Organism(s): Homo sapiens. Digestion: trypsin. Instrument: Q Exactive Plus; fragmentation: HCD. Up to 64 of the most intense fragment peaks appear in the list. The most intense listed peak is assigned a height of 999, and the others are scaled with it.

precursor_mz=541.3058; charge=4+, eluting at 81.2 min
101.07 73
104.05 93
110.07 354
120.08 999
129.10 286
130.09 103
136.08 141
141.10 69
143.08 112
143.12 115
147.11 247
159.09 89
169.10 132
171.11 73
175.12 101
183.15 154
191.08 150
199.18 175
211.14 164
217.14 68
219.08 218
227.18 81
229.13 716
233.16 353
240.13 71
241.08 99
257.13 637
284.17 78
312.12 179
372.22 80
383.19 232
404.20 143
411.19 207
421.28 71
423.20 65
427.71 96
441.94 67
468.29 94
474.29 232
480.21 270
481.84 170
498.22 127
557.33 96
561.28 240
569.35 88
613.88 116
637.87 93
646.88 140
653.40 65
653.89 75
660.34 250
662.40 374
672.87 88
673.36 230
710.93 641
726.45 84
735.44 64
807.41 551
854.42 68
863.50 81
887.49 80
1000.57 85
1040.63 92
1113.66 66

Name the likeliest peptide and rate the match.
  (pyro)-QEAVSMIPPLLLNVRPHHK	0.99

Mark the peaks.
101.07 (Imm-Q); 104.05 (Imm-M); 110.07 (Imm-H); 129.10 (y1-H2O); 130.09 (y1-NH3); 147.11 (y1); 241.08 (b2); 284.17 (y2); 312.12 (b3); 383.19 (a4); 411.19 (b4); 421.28 (int IPPL); 441.94 (y11^3+); 474.29 (y12^3+); 480.21 (b5-H2O); 498.22 (b5); 557.33 (y9^2+); 613.88 (y10^2+); 653.89 (y11-NH3^2+); 662.40 (y11^2+); 710.93 (y12^2+); 887.49 (y7); 1000.57 (y8); 1113.66 (y9)

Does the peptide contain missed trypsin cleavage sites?
None were missed.